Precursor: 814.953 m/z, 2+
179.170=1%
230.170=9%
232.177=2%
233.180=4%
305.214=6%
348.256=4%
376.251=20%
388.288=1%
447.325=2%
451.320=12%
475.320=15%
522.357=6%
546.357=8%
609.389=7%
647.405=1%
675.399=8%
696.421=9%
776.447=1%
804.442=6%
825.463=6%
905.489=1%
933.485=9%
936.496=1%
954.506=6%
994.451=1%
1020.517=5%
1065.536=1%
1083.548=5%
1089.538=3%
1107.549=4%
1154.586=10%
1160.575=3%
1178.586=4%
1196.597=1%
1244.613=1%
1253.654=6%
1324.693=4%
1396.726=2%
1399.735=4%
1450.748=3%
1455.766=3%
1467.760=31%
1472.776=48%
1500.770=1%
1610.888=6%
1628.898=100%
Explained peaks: intact tag (305.214), a(1) (348.256), b(1) (376.251), a(2) (447.325), y(1) (451.320), b(2) (475.320), y(2) (522.357), b(3) (546.357), y(3) (609.389), a(4) (647.405), b(4) (675.399), y(4) (696.421), a(5) (776.447), b(5) (804.442), y(5) (825.463), a(6) (905.489), b(6) (933.485), y(6)-H2O (936.496), y(6) (954.506), b(7) (1020.517), y(7)-H2O (1065.536), y(7) (1083.548), b(8)-H2O (1089.538), b(8) (1107.549), y(8) (1154.586), b(9)-H2O (1160.575), b(9) (1178.586), y(9) (1253.654), precursor (1628.898)
Rank 1: [+304.2071]-AVAEEESSAK[+304.2071]
Probability: 99%
Other possibilities: none close
PTMs: a TMTpro tag on the N-terminus and a TMTpro tag on K10
Monoisotopic mass: 1627.8914 Da
Bond coverage: 9 of 9
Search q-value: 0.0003
Protein match: Peptidyl-prolyl cis-trans isomerase D (PPID, A0A9F2R5I7)
Precursor neutral mass: 1627.891 Da

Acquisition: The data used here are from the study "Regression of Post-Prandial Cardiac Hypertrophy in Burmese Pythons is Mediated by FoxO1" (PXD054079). This sample is of Python bivittatus origin. Conditions of this sample: material: heart ventricle tissue; mixed: pooled feeding timepoints (TMT multiplex). Digested with trypsin. MS instrument: Q Exactive HF-X. Fragment m/z values are singly charged equivalents where a charge could be assigned, and as recorded otherwise.